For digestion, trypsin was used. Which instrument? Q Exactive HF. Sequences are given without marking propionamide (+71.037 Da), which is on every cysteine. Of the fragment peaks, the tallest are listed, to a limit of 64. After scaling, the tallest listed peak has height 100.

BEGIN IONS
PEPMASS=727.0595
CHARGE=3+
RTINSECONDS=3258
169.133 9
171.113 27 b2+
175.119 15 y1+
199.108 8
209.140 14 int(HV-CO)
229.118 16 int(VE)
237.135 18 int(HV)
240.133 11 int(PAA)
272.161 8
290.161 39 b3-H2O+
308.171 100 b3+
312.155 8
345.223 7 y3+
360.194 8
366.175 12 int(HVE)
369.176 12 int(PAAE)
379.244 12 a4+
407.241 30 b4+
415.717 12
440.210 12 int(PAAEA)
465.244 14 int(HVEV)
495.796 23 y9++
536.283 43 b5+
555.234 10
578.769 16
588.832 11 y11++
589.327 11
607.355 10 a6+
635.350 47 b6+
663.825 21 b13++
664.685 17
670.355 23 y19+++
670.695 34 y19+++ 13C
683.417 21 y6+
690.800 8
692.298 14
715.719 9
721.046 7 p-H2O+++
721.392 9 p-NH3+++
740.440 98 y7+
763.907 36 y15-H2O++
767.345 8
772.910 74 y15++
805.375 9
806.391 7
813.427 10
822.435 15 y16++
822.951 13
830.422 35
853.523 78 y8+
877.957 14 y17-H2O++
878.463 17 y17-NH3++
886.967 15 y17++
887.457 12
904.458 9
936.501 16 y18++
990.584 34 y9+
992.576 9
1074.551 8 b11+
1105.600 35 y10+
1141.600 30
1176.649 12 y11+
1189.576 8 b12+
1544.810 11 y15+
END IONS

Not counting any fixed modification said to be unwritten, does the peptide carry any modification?
Yes, as follows: deamidation on N12.

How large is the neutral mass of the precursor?
2178.157 Da, from (m/z − 1.00728) × 3.

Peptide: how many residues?
21 residues in total.

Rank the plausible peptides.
{"GIHVEVPAAEAN(deam)HLGPLQVAR": 0.99}